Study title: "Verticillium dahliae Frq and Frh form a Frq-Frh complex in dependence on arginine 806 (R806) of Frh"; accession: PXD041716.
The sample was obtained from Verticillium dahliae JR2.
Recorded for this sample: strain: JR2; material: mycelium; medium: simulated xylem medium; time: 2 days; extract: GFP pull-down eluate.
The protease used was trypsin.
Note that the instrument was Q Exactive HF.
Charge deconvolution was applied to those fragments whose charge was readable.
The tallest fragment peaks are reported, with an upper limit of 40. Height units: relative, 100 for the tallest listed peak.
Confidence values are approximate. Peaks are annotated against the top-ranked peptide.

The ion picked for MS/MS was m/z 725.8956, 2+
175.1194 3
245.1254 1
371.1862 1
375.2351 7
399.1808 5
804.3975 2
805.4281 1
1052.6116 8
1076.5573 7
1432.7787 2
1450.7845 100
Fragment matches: y1 +R = 175.1194, y3 +IS = 375.2351, y10 = 1052.6116, b3 +C[Pyro-carbamidomethyl]VR = 399.1808, b10 = 1076.5573, y2-NH3 = 245.1254, a3 = 371.1862, precursor = 1450.7845
Assignment: C[Pyro-carbamidomethyl]VRPPIVVGDISR (40%)
Observed mass: 1449.777 Da